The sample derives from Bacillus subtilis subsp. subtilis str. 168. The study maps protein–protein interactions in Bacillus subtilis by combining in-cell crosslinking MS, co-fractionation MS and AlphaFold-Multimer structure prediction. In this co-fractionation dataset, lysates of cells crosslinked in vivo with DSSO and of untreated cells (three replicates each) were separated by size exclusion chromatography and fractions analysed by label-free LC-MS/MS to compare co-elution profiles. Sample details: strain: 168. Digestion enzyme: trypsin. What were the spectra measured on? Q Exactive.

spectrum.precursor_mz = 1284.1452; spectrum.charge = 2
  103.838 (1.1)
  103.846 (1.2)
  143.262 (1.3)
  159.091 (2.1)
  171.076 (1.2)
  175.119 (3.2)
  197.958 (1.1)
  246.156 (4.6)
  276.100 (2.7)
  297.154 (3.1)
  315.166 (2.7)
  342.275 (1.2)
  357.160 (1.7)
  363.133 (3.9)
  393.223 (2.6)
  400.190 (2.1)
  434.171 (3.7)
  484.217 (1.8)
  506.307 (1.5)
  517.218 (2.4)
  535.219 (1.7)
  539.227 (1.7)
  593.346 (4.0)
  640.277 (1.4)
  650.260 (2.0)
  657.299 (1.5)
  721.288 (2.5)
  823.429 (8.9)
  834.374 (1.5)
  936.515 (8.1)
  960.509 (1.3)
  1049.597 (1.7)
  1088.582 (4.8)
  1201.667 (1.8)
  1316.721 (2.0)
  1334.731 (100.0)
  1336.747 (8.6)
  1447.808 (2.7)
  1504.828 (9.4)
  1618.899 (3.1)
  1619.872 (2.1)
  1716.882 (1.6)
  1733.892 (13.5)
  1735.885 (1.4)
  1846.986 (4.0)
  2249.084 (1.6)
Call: WTSM[Oxidation]QAIDNGIPSTIITESLFAR
Conf.: 99%
Mods: oxidation on M4
Elemental formula: C113H179N29O37S
Theoretical neutral mass: 2566.2737 Da
Precursor error: +0.8 ppm
Matched intensity: 81%
Cleavages seen: 15 of 22
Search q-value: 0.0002
Protein: 6-phosphogluconate dehydrogenase, NAD(+)-dependent, decarboxylating (gntZ, P12013)
Residues: 264-286
Taxon: Bacillus subtilis
Observed mass: 2566.276 Da
Ions assigned:
- 159.091: imm(W)
- 175.119: y1
- 246.156: y2
- 276.100: internal M[Oxidation]Q
- 357.160: b3-18
- 363.133: internal SM[Oxidation]Q
- 393.223: y3
- 434.171: internal SM[Oxidation]QA
- 506.307: y4
- 593.346: y5
- 650.260: b5
- 657.299: b6-64
- 721.288: b6
- 823.429: y7
- 834.374: b7
- 936.515: y8
- 1049.597: y9
- 1316.721: y12-18
- 1334.731: y12
- 1447.808: y13
- 1504.828: y14
- 1618.899: y15
- 1716.882: y16-17
- 1733.892: y16
- 1846.986: y17